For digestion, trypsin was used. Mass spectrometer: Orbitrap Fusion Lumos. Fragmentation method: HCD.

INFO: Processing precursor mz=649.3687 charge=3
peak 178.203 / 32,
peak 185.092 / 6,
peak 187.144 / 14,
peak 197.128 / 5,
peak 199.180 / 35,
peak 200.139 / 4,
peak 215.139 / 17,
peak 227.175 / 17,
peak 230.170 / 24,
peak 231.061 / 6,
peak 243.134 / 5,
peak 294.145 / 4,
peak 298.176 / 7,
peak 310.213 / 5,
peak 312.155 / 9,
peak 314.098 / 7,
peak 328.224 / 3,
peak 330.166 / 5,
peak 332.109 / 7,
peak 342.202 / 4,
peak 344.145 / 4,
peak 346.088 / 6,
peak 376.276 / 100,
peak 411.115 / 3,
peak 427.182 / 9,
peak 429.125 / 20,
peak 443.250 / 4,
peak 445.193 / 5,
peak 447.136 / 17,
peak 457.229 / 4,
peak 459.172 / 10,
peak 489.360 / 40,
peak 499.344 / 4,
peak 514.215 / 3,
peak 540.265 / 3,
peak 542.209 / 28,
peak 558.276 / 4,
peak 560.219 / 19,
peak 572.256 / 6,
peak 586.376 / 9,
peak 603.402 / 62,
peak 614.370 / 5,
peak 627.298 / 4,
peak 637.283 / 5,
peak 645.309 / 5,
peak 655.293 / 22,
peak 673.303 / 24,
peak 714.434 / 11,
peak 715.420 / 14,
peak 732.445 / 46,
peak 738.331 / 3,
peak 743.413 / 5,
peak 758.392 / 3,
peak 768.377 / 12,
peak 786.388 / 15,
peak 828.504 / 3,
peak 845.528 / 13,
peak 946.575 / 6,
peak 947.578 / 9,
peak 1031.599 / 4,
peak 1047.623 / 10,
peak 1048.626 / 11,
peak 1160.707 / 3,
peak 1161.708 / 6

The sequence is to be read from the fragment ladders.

At charge 3+, a precursor m/z of 649.3687 gives a neutral mass of 1945.084 Da.

Reading the y ions from the C-terminus, with water plus a proton (19.018) as the start:
y1 376.276: +357.258 = K(+229.16)
y2 489.360: +113.084 = L/I
y3 603.402: +114.042 = N
y4 732.445: +129.043 = E
y5 845.528: +113.083 = L/I
y6 946.575: +101.047 = T
y7 1047.623: +101.048 = T
y8 1160.707: +113.084 = L/I
The whole peptide (MH+) lies 785.38 above the last y ion, matching a gap that this step does not resolve

b ladder from the N-terminus, baseline proton = 1.007:
b2 227.175: +226.168 = tentatively L/I + L/I
b3 342.202: +115.027 = D
b4 457.229: +115.027 = D
b5 572.256: +115.027 = D
b6 673.303: +101.047 = T
b7 786.388: +113.085 = L/I

Sequence with mass gaps: <226.168>DDDTLLTTLENLK(+229.16). Any L could be I.

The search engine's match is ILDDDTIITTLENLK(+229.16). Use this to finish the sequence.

The gap of 226.168 is IL, calculated 226.168.
The whole peptide comes to 1945.082 Da, against 1945.084 measured.

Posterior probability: 0.99
Peak assignments: 376.276 is y1 +K(+229.16); 489.360 is y2 +L; 603.402 is y3 +N; 732.445 is y4 +E; 845.528 is y5 +L; 946.575 is y6 +T; 1047.623 is y7 +T; 1160.707 is y8 +I; 227.175 is b2 +IL; 342.202 is b3 +D; 457.229 is b4 +D; 572.256 is b5 +D; 673.303 is b6 +T; 786.388 is b7 +I; 586.376 is y3-17; 714.434 is y4-18; 715.420 is y4-17; 828.504 is y5-17; 655.293 is b6-18; 768.377 is b7-18; 199.180 is a2; 645.309 is a6; 758.392 is a7; 187.144 is internal-TI-28; 197.128 is internal-TI-18; 215.139 is internal-TI; 231.061 is internal-DD; 243.134 is internal-LE; 310.213 is internal-TII-18; 312.155 is internal-DTI-18; 314.098 is internal-DDT-18; 328.224 is internal-TII; 330.166 is internal-DTI; 332.109 is internal-DDT; 344.145 is internal-LDD; 346.088 is internal-DDD; 443.250 is internal-DTII; 445.193 is internal-DDTI; 447.136 is internal-DDDT; 459.172 is internal-LDDD; 230.170 is whole tag; 1048.626 is y7 isotope